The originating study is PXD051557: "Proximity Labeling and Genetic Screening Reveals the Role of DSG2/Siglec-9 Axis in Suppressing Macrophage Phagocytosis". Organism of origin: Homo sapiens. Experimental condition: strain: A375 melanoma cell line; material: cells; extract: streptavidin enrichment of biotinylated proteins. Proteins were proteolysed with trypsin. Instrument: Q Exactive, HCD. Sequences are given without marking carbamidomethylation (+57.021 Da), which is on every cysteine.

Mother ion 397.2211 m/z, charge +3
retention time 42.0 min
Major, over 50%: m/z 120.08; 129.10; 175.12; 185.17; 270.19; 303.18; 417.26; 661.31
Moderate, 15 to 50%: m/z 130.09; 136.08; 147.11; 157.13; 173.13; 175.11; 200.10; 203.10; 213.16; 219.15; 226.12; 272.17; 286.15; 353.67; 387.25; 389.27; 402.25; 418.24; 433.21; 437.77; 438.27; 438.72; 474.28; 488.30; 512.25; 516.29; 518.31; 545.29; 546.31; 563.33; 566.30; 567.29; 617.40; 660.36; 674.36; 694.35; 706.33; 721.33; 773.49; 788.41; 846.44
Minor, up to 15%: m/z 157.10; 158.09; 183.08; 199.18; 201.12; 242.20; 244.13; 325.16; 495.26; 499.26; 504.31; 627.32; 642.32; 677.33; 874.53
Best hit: RLFEQNVQR (very high)
Calculated monoisotopic mass: 1188.6364 Da
Precursor mass error: +4.3 ppm
Share of listed intensity explained: 35%
Bond coverage: 7 of 8
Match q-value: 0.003
From protein: NEDD8-conjugating enzyme Ubc12 (UBE2M, P61081)
Protein positions: 158-166
Taxon: Homo sapiens
Stretches of unproven order: R1-L2
Peak assignments:
mz,ion
120.08,F immonium
158.09,y1-NH3
175.12,y1
242.20,a2
270.19,b2
286.15,y2-NH3
303.18,y2
389.27,a3
402.25,y3
417.26,b3
499.26,y4-NH3
516.29,y4
518.31,a4
546.31,b4
627.32,y5-NH3
674.36,b5
788.41,b6